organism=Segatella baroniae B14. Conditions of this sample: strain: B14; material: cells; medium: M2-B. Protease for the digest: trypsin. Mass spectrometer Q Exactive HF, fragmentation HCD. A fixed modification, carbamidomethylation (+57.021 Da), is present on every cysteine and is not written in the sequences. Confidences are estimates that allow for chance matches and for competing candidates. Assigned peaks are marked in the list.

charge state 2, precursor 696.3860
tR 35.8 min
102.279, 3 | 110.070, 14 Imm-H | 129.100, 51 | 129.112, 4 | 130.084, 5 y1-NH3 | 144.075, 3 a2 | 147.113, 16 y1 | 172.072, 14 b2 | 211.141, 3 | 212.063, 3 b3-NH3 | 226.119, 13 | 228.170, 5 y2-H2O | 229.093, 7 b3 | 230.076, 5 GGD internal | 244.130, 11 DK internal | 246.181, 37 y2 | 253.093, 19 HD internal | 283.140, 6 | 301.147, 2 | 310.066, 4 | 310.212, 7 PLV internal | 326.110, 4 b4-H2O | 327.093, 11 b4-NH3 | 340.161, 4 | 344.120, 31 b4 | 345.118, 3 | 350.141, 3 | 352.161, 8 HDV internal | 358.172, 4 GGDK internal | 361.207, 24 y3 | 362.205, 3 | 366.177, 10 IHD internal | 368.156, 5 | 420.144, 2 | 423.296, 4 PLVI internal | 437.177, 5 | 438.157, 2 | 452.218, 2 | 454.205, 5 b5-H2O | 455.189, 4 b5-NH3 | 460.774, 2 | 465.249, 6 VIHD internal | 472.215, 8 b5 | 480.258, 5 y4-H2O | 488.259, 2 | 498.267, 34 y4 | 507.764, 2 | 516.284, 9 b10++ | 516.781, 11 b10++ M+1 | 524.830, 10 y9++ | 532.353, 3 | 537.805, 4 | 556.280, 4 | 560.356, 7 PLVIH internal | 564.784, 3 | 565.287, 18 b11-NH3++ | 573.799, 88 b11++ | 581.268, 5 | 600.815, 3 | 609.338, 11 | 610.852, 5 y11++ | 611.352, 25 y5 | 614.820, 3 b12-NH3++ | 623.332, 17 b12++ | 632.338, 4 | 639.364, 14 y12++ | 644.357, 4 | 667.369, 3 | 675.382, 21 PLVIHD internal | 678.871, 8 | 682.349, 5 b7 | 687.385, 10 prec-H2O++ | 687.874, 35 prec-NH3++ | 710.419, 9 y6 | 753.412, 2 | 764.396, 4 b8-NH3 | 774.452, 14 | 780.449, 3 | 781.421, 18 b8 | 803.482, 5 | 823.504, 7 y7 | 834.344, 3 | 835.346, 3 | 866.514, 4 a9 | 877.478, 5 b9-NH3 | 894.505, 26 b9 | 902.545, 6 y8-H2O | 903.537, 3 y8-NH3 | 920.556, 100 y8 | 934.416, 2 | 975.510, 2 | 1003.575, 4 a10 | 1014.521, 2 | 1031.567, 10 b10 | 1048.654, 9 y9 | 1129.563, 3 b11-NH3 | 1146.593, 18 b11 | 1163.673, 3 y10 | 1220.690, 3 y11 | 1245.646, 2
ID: NGGDKPLVIHDVK
Conf.: firm, 99%
Could also be: none found
Mods: none; Elemental formula: C61H102N18O19; Intensity explained: 79%; Cleavages seen: 12 of 12; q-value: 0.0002; Source protein: HYDIN/VesB/CFA65-like Ig-like domain-containing protein (PBR_1633, D8DVM6); Neutral mass: 1390.757 Da; Order not fixed by the main ion series: none